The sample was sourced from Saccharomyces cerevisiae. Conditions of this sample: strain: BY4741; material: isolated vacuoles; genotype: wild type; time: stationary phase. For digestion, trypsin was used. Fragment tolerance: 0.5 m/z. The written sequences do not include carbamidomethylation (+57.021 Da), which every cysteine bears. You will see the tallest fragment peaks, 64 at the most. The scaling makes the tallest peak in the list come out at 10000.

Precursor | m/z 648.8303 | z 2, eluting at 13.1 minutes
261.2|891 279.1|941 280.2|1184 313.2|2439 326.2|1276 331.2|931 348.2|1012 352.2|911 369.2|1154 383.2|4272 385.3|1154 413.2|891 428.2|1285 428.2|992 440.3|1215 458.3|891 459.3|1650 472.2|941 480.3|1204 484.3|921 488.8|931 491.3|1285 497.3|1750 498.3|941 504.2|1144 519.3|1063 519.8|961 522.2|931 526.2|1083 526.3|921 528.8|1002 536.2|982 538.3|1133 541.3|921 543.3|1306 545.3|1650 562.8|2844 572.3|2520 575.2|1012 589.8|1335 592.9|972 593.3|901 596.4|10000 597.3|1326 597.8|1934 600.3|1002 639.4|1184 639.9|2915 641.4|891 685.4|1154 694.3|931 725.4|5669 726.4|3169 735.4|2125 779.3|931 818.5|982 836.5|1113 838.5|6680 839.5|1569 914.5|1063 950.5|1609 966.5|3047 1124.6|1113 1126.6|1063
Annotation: 383.2 y3+ +HNL | 596.4 y6+ +GGV | 725.4 y7+ +E | 838.5 y8+ +L | 966.5 y9+ +Q | 519.3 y10++ +A | 1124.6 y11+ +S | 562.8 y11++ | 331.2 b4+ | 459.3 b5+ +Q | 572.3 b6+ +L | 914.5 b10+ | 313.2 b4-H2O+ | 639.9 prec-H2O++ | 597.3 y6+ M+1 | 726.4 y7+ M+1 | 839.5 y8+ M+1
Best candidate: TASAQLEGGVHNL
Chance of being right: 0.99
Modifications: none
Formula: C54H89N17O20
Mass error: -0.7 ppm
Explained intensity: 50%
Measured neutral mass: 1295.646 Da
Termini: one end was not made by the enzyme
Order not shown by the fragments: T1-A2, G8-V10, H11-L13